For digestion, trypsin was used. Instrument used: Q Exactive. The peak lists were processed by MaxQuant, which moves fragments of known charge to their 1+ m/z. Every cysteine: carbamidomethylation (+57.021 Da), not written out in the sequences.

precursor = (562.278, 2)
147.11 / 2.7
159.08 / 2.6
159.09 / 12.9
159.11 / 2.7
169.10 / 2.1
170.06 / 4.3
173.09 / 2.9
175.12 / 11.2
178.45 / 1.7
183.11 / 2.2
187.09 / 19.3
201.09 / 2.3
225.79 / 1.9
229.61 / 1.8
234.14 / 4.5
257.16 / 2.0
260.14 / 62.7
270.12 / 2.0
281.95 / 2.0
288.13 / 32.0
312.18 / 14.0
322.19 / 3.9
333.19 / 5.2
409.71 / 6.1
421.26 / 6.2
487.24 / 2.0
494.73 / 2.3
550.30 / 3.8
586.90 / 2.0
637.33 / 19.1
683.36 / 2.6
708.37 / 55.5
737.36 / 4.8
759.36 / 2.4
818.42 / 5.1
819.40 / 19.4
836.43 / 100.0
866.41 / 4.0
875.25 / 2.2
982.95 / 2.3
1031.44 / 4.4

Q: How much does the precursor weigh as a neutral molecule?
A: Using (m/z − 1.00728) × 2, the mass is 1122.541 Da.

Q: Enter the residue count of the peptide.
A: It has 9 residues.

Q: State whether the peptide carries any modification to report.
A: No, there is none to report.

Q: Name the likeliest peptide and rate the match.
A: TWQASEVFR
ID confidence: very strong, 99%
Runners-up: none

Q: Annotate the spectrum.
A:
836.43 → y7+
260.14 → a2+
708.37 → y6+
288.13 → b2+
819.40 → y7-NH3+
637.33 → y5+
159.09 → immonium W
175.12 → y1+
421.26 → y3+
409.71 → y7-H2O++
818.42 → y7-H2O+
322.19 → y2+
550.30 → y4+

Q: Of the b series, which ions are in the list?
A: b2.

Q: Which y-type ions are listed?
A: y1, y2, y3, y4, y5, y6 and y7.

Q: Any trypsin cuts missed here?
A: The peptide contains none.